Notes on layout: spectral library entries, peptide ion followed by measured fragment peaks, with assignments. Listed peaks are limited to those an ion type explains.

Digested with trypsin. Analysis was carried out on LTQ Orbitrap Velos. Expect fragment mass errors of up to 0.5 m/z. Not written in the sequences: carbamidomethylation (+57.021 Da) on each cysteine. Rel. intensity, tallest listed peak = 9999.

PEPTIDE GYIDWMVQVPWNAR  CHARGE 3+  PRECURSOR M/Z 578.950
322.2, 3208 [y5(2+)]
435.9, 999 [y7(2+)]
449.3, 668 [b4]
485.4, 1869 [y8(2+)]
497.4, 800 [b8(2+)]
546.6, 3291 [b9(2+)]
551.1, 1506 [y9(2+)]
635.3, 904 [b5]
643.4, 9999 [y5]
644.4, 3674 [y5 iso1]
742.4, 874 [y6]
743.4, 531 [y6 iso1]
758.1, 1694 [y12(2+)]
766.3, 1097 [b6]
865.4, 903 [b7]
870.4, 490 [y7]
993.4, 2507 [b8]
994.5, 1067 [b8 iso1]
1092.4, 1076 [b9]
1093.5, 708 [b9 iso1]
Confidence: 0.99